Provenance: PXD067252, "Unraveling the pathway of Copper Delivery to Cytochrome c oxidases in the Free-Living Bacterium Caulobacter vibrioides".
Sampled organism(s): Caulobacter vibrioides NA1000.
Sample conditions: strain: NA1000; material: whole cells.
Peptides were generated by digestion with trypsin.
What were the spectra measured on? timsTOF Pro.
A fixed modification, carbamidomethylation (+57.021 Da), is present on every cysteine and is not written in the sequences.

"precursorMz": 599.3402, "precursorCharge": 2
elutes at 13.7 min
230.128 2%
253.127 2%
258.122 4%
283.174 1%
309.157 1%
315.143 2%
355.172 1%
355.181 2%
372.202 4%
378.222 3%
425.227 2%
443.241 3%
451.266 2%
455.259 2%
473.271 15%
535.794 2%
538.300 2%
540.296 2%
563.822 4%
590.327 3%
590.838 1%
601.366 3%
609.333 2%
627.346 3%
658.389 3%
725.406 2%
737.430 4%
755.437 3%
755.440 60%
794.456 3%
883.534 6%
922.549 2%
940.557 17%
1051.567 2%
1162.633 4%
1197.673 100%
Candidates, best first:
1. AWGKPGKPASAK	almost certain
PTMs: none | Formula: C55H88N16O14 | Calculated mass: 1196.6666 Da | Mass error: -0.6 ppm | Matched intensity: 91% | Taxon: Caulobacter vibrioides | Measured neutral mass: 1196.666 Da
Fragment ions: 230.128: a2, 258.122: b2, 283.174: internal-GKP, 315.143: b3, 372.202: internal-WGK, 378.222: y8^2, 425.227: b4-H2O, 443.241: b4, 451.266: internal-PGKPA, 455.259: y5-H2O, 473.271: y5, 538.300: internal-PGKPAS, 540.296: b5, 563.822: y11^2, 590.327: p-H2O^2, 601.366: y6, 658.389: y7, 725.406: b7, 737.430: y8-H2O, 755.440: y8, 883.534: y9, 922.549: y10-H2O, 940.557: y10, 1051.567: b11, 1197.673: p